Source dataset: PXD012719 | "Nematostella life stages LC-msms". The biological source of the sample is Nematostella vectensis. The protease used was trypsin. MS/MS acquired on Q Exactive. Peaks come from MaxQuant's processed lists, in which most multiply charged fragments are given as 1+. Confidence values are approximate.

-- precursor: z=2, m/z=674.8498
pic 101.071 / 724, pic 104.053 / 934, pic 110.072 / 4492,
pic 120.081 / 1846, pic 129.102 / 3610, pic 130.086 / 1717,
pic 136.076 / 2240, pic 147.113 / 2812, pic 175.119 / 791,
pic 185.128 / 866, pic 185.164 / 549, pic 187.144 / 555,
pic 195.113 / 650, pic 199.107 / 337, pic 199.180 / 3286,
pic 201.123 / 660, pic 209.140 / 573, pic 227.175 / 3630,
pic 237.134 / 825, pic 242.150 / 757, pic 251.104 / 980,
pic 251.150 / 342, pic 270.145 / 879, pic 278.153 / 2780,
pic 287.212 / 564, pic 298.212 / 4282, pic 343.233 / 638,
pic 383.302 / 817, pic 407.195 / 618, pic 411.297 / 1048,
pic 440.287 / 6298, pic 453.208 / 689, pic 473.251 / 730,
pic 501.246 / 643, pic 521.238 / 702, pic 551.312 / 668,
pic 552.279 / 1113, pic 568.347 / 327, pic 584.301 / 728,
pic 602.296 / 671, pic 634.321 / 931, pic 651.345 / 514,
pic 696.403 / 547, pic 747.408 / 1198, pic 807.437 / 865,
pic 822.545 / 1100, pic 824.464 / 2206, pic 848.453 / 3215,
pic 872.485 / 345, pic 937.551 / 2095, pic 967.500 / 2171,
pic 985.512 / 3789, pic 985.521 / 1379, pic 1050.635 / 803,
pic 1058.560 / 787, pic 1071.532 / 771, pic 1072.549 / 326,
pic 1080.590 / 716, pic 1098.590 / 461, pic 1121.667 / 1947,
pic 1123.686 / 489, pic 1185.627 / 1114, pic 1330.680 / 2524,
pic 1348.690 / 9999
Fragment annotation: 147.113 y1 +K, 278.153 y2 +M, 407.195 y3 +E, 521.238 y4 +N, 634.321 y5 +L, 747.408 y6 +L, 848.453 y7 +T, 985.512 y8 +H, 1098.590 y9 +L, 1185.627 y10 +S, 251.104 b2 +YS, 501.246 b4 +LH, 602.296 b5 +T, 129.102 y1-H2O, 130.086 y1-NH3, 967.500 y8-H2O, 1080.590 y9-H2O, 473.251 a4, 1348.690 precursor, 104.053 immonium M, 110.072 immonium H, 136.076 immonium Y
Interpretation: YSLHTLLNEMK [very high, 99%]
Modified residues: none
Elemental formula: C60H97N15O18S
Calculated mass: 1347.6857 Da
Cleavages seen: 10 of 10
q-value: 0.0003
Source protein: AMP deaminase (NEMVEDRAFT_v1g188407, A7SD62)
Observed mass: 1347.685 Da
Residues the ladder does not order: none